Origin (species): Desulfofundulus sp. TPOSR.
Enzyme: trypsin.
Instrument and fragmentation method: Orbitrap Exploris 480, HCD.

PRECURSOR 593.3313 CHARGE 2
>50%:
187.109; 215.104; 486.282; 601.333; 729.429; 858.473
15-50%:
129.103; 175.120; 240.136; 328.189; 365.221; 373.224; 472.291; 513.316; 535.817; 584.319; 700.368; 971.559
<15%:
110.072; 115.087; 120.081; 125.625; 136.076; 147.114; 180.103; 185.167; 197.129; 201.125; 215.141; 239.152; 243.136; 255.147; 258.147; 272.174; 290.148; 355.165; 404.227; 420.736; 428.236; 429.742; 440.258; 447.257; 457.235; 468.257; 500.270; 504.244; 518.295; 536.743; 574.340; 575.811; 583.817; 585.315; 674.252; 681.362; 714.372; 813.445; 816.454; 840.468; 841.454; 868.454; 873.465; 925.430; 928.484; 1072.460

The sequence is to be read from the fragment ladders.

The neutral mass of the precursor (m/z 593.3313, 2+) is 1184.648 Da.

Reading the y ions from the C-terminus, with water plus a proton (19.018) as the start:
y1 175.120: +156.102 = R
y2 272.174: +97.054 = P
y3 373.224: +101.050 = T
y4 472.291: +99.067 = V
y5 601.333: +129.042 = E
y6 729.429: +128.096 = K
y7 858.473: +129.044 = E
y8 971.559: +113.086 = L/I
From the end of the y ladder to the whole peptide (MH+): 214.10 = a gap that may be D + V (this step gives no order)

We read the b series from the N-terminus, starting from a proton (1.007):
b2 215.104: +214.097 = a gap that may be D + V (this step gives no order)
b3 328.189: +113.085 = L/I
b4 457.235: +129.046 = E
b6 714.372: +257.137 = a gap that may be E + K, or R + T (this step gives no order)
b7 813.445: +99.073 = V
Subtracting water and the last b ion from MH+: 354.20 = residues not identified by this step

Result: <gap 214.097>LEKEVTPR, incomplete where a mass is shown. L is written for L/I.

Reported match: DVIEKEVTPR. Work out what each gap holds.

DV weighs 214.095, for the gap of 214.097.
Its calculated mass is 1184.640 Da, and the precursor gives 1184.648.

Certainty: 99%
Fragment assignments:
- 175.120: y_1
- 187.109: a_2
- 201.125: internal-VT
- 215.104: b_2
- 215.141: internal-IE-CO
- 240.136: internal-EK-H2O
- 243.136: internal-IE
- 255.147: y_2-NH3
- 258.147: internal-EK
- 272.174: y_2
- 328.189: b_3
- 365.221: y_6²⁺
- 373.224: y_3
- 420.736: y_7-H2O²⁺
- 429.742: y_7²⁺
- 457.235: b_4
- 472.291: y_4
- 486.282: y_8²⁺
- 535.817: y_9²⁺
- 584.319: prec-H2O²⁺
- 601.333: y_5
- 714.372: b_6
- 729.429: y_6
- 813.445: b_7
- 840.468: y_7-H2O
- 841.454: y_7-NH3
- 858.473: y_7
- 971.559: y_8